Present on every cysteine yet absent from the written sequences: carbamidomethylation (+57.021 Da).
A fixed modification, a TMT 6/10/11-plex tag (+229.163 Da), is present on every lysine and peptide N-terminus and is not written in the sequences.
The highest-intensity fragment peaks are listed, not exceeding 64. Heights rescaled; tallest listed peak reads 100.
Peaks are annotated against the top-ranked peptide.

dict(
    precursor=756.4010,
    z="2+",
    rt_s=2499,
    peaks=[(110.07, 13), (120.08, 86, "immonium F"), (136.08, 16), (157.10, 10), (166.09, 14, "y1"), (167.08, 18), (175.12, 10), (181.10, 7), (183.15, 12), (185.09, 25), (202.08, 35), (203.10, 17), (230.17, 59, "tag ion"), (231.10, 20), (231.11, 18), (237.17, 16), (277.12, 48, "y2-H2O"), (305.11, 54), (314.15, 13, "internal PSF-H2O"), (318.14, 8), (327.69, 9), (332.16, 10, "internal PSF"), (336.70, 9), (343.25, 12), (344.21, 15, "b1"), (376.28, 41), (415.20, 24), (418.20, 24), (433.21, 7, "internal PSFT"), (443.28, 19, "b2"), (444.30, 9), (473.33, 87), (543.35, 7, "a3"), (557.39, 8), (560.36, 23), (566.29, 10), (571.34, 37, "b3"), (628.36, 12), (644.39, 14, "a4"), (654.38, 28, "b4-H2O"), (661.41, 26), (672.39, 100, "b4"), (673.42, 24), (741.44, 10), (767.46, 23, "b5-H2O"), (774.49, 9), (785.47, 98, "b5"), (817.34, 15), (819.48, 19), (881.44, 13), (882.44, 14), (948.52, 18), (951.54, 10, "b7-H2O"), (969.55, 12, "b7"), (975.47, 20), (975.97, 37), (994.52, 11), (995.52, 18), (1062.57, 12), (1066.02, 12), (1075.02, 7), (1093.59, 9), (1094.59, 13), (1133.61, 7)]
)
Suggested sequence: NVQTLPSFTEF (firm, 99%)
Precursor mass error: +0.3 ppm | Share of listed intensity explained: 42% | Cleavages seen: 7 of 10 | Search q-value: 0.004 | Cleavage: one end was not made by the enzyme

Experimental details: The biological source of the sample is Chryseobacterium sp. P567. Sample details: strain: WX1; material: cells; time: 24 h; medium: doxycycline degradation medium. The proteins had been digested by trypsin. The peptide ions were fragmented by HCD; the mass spectrometer was Orbitrap Exploris 480.